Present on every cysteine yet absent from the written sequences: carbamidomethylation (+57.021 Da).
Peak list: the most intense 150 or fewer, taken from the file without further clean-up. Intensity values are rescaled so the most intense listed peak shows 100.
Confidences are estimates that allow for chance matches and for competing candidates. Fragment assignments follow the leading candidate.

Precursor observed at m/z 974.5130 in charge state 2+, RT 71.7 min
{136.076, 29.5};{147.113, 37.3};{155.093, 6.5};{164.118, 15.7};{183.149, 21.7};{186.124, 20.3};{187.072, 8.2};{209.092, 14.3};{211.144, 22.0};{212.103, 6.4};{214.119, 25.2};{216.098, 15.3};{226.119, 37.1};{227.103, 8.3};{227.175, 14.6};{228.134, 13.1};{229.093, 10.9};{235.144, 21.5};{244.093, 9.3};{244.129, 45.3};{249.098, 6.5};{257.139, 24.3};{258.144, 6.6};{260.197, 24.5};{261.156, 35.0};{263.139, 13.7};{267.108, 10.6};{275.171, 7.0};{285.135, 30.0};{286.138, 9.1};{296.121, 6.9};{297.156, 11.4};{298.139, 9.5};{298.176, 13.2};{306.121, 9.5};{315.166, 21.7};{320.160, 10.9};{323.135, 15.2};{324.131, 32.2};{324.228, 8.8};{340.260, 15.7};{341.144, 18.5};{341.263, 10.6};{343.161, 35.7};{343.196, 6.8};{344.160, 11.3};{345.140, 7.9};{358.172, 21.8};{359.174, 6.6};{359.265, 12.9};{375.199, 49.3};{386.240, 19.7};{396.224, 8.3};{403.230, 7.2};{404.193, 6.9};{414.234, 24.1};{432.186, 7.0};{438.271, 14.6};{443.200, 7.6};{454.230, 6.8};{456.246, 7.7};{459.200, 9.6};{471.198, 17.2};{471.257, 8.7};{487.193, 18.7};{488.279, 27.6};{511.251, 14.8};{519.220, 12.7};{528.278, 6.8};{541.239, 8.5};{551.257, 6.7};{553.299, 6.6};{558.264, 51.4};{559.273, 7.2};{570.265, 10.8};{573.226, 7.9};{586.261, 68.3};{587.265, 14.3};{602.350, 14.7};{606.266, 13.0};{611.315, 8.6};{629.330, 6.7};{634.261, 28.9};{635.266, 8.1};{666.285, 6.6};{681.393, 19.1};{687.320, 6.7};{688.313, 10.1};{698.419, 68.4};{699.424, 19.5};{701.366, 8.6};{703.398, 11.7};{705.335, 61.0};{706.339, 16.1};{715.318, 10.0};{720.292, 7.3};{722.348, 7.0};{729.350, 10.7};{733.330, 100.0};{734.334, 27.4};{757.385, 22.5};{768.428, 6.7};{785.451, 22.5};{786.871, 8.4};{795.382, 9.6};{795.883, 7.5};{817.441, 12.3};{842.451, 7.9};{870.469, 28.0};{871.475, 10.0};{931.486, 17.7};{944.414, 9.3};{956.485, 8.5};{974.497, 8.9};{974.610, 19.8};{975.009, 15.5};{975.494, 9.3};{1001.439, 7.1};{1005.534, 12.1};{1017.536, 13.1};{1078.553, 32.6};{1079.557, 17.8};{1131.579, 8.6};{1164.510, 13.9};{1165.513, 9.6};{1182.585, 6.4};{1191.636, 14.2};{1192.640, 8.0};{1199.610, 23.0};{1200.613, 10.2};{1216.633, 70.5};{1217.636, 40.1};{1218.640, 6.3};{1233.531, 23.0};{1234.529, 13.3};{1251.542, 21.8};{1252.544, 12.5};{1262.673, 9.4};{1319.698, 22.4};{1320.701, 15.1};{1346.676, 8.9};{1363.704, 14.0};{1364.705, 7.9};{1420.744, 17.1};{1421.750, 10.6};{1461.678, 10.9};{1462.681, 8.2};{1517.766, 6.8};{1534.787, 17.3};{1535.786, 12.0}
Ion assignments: 147.113 [y1], 260.197 [y2], 359.265 [y3], 602.350 [y5], 703.398 [y6], 817.441 [y7], 931.486 [y8], 1078.553 [y9], 1191.636 [y10], 1262.673 [y11], 1319.698 [y12], 1420.744 [y13], 1534.787 [y14], 244.129 [b2], 315.166 [b3], 414.234 [b4], 528.278 [b5], 629.330 [b6], 757.385 [b8], 870.469 [b9], 1017.536 [b10], 1131.579 [b11], 1346.676 [b13], 795.382 [b15++], 1517.766 [y14-NH3], 226.119 [b2-H2O], 227.103 [b2-NH3], 297.156 [b3-H2O], 298.139 [b3-NH3], 396.224 [b4-H2O], 511.251 [b5-NH3], 611.315 [b6-H2O], 722.348 [b14-NH3++], 786.871 [b15-NH3++], 386.240 [a4], 286.138 [internal DAV], 343.161 [internal NEV], 343.196 [internal TGAI], 345.140 [internal TNE], 456.246 [internal NEVL], 795.883 [b15++ iso1], 871.475 [b9 iso1], 1079.557 [y9 iso1], 1192.640 [y10 iso1], 1320.701 [y12 iso1], 1421.750 [y13 iso1], 1535.786 [y14 iso1]
Candidates:
  KDAVNTGAIFNNTNEVLK: confident, 99%
Modified residues: none; Monoisotopic mass: 1947.0062 Da; Precursor error: +2.7 ppm; Matched intensity: 29%; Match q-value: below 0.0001; Measured neutral mass: 1947.011 Da; Stretches of unproven order: K1-D2, N14-E15

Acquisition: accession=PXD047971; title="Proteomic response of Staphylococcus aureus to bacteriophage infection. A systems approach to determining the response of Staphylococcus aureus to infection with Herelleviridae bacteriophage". Sampled organism(s): Staphylococcus aureus. Recorded for this sample: strain: SA191REV (sequence type 239); material: cells; medium: LB. Proteolysis was carried out with trypsin. Spectrometer: Q Exactive HF.